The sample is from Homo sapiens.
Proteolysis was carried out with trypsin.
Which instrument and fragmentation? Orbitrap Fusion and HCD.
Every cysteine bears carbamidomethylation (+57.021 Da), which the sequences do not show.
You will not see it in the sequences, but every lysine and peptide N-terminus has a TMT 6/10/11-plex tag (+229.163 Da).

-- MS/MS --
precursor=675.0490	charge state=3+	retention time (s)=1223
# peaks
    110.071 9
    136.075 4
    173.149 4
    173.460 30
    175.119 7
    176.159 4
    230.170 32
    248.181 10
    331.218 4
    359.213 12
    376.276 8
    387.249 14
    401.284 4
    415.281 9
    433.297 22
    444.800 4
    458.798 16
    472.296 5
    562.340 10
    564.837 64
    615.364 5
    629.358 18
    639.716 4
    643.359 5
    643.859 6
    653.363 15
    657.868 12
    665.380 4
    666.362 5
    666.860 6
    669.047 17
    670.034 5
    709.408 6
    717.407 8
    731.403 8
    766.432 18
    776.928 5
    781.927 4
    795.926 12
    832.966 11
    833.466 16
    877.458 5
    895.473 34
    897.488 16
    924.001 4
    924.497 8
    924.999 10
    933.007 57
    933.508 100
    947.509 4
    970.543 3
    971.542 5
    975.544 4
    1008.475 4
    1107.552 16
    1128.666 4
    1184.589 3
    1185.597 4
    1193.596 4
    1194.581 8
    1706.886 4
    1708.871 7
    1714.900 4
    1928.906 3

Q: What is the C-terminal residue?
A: K (lysine).

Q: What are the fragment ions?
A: 376.276 (y1), 433.297 (y2), 562.340 (y3), 709.408 (y4), 766.432 (y5), 895.473 (y6), 1107.552 (y8), 1194.581 (y9), 832.966 (y11++), 359.213 (b1), 472.296 (b2), 415.281 (b3++), 458.798 (b4++), 1128.666 (b6), 564.837 (b6++), 629.358 (b7++), 657.868 (b8++), 731.403 (b9++), 795.926 (b10++), 877.458 (y6-H2O), 331.218 (a1), 669.047 (precursor-H2O+++), 230.170 (tag ion), 833.466 (y11++ M+1)

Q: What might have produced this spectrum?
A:
  ELKSPDEGFEGK, probability 0.99